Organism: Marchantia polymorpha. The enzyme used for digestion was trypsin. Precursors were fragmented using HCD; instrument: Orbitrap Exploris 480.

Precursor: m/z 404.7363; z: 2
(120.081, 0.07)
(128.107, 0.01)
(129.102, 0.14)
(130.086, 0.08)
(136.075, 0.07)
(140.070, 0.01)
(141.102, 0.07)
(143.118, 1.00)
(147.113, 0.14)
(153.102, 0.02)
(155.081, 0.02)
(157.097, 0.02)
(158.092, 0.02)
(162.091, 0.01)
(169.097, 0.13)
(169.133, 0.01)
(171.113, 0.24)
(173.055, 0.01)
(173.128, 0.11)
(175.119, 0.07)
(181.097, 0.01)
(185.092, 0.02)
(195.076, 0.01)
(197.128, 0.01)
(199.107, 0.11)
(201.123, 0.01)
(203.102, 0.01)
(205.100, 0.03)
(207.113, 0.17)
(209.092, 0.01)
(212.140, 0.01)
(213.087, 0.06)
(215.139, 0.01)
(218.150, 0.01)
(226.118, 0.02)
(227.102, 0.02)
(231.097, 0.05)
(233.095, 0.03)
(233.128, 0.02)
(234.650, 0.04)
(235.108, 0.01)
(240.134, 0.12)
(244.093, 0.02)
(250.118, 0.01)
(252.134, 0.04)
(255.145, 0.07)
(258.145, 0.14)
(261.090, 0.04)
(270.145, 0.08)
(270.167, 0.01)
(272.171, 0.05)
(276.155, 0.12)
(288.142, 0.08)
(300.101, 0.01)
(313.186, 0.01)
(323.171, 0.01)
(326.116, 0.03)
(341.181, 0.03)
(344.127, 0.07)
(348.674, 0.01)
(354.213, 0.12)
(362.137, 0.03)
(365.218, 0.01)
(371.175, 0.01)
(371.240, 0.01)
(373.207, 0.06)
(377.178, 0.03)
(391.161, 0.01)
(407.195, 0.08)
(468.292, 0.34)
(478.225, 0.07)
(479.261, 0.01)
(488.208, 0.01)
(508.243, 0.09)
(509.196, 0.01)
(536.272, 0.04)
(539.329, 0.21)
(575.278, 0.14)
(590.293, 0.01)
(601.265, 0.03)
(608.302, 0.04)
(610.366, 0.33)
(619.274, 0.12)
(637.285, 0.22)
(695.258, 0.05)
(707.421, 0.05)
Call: TPAAPVPR (99%)
Modified residues: none | Calculated monoisotopic mass: 807.4603 Da | Share of listed intensity explained: 33% | Backbone bonds with an ion: 7 of 7
What each peak is:
158.092	y1-NH3
171.113	a2
175.119	y1
181.097	b2-H2O
199.107	b2
234.650	y4^2
240.134	int PAA
252.134	b3-H2O
255.145	y2-NH3
270.145	b3
270.167	y5^2
272.171	y2
313.186	a4
323.171	b4-H2O
341.181	b4
354.213	y7^2
365.218	int APVP
371.240	y3
468.292	y4
539.329	y5
610.366	y6
707.421	y7